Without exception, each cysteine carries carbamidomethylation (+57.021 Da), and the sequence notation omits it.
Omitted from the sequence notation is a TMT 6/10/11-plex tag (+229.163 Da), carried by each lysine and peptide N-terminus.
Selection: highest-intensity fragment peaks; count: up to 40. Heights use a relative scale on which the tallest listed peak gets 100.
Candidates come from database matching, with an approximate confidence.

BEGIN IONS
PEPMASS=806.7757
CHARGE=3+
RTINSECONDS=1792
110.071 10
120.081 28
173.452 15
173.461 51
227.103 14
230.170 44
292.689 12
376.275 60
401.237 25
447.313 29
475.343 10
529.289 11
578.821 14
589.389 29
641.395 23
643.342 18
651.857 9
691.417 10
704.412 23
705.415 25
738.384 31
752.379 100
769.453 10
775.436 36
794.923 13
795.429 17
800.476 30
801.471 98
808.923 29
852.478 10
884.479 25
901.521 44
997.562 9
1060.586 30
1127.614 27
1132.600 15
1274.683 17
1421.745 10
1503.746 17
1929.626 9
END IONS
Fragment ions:
376.275,y_1 +K
447.313,y_2 +A
292.689,y_3^2+ +H
641.395,y_4 +G
769.453,y_5 +Q
884.479,y_6 +D
997.562,y_7 +I
800.476,b_5
901.521,b_6 +T
1127.614,b_8 +PE
1274.683,b_9 +F
1421.745,b_10 +F
110.071,H immonium
120.081,F immonium
230.170,intact tag
Plausible peptides:
1. ILTQDTPEFFIDQGHAK - 0.99
Mods: only the fixed ones; Matched intensity: 36%; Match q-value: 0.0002; From protein: BPI fold-containing family B member 1 (BPIFB1, Q8TDL5); Position in protein: 340-356; Species: Homo sapiens

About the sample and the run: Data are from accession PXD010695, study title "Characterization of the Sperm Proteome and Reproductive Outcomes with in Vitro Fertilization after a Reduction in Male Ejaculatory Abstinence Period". Species: Homo sapiens. Recorded for this sample: material: sperm from semen; clinical group: normal. Protein digestion was performed with trypsin. Measured on Orbitrap Fusion (HCD).